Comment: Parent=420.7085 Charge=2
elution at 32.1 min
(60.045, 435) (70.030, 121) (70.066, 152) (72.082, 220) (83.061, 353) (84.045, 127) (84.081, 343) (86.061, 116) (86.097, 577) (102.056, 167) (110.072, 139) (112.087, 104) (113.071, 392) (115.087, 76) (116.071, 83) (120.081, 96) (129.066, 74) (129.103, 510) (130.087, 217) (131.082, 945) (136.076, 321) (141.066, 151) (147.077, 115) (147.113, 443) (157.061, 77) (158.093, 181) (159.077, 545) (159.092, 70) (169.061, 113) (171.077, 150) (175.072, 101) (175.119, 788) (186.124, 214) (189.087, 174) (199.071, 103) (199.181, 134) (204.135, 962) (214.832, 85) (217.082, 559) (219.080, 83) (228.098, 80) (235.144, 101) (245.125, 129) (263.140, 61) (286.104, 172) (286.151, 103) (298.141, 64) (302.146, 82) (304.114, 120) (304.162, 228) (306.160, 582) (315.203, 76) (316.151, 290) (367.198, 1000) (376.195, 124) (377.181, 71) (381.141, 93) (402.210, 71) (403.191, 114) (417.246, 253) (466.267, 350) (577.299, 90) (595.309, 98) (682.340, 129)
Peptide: ASSEVYGK
Estimated probability: 0.99
Explained intensity: 53%; Bonds covered: 6 of 7; Source protein: Glycerol kinase (glpK, A0A2W3HAQ7); Protein positions: 218-225; Observed mass: 839.402 Da; Residues whose order the peaks leave open: A1-S2
Ion assignments: imm. S (60.045), imm. V (72.082), imm. E-H2O (84.045), imm. K-NH3 (84.081), imm. E (102.056), y1-H2O (129.103), y1-NH3 (130.087), a2 (131.082), imm. Y (136.076), b2-H2O (141.066), y1 (147.113), b2 (159.077), y2-H2O (186.124), y2 (204.135), b3-H2O (228.098), internal-SSE-H2O (286.104), internal-SEV-H2O (298.141), internal-SSE (304.114), internal-SEV (316.151), y3 (367.198), y4 (466.267), y5-H2O (577.299), y5 (595.309), y6 (682.340)

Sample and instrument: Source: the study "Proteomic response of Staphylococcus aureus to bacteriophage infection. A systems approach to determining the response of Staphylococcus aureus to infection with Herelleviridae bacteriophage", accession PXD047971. This sample is of Staphylococcus aureus origin. The peptides result from digestion with trypsin. Instrument | Q Exactive HF.